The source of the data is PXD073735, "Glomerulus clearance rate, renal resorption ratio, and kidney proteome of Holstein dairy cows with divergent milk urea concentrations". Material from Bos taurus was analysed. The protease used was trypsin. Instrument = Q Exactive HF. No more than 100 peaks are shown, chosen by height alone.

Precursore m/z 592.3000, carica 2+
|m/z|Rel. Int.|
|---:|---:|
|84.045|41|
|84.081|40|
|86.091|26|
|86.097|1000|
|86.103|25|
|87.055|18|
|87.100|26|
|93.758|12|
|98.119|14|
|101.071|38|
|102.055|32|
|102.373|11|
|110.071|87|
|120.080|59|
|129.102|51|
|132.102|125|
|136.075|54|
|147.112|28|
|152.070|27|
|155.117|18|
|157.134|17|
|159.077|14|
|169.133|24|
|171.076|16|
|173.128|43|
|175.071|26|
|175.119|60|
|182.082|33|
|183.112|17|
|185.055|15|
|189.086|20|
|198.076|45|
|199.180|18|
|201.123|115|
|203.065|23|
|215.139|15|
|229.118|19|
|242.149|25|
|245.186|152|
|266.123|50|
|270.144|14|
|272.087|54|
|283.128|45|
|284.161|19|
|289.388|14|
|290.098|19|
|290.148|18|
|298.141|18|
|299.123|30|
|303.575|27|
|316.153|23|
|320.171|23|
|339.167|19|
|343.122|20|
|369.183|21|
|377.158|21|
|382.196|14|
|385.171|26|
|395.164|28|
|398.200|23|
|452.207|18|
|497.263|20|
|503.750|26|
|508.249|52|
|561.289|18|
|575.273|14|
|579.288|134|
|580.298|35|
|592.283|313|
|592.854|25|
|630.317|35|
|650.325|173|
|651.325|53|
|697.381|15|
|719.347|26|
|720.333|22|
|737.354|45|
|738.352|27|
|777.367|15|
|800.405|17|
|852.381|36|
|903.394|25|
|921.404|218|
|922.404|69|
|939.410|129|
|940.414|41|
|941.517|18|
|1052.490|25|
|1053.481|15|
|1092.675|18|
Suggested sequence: HQELAASN[Deamidated]SIL 99%
PTMs: deamidation on N8; Elemental formula: C50H82N14O19; Precursor error: -2.2 ppm; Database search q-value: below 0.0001; Protein: Solute carrier family 26 member 1 (SLC26A1, A0A3Q1M3P2); Taxon: Bos taurus; Observed mass: 1182.585 Da
Assigned peaks:
84.045	immonium E-18
86.097	immonium L/I
87.100	immonium L/I iso1
101.071	immonium Q
102.055	immonium E
110.071	immonium H
132.102	y1
159.077	internal AS
173.128	internal SI-28
175.071	internal SN[Deamidated]-28
183.112	internal SI-18
185.055	internal SN[Deamidated]-18
201.123	internal SI
203.065	internal SN[Deamidated]
245.186	y2
266.123	b2
272.087	internal SN[Deamidated]S-18
290.098	internal SN[Deamidated]S
290.148	b5^2
369.183	b7^2
377.158	b3-18
395.164	b3
508.249	b4
579.288	b5
650.325	b6
651.325	b6 iso1
719.347	b7-18
720.333	b7-17
737.354	b7
738.352	b7 iso1
852.381	b8
921.404	b9-18
922.404	b9-18 iso1
939.410	b9
940.414	b9 iso1
1052.490	b10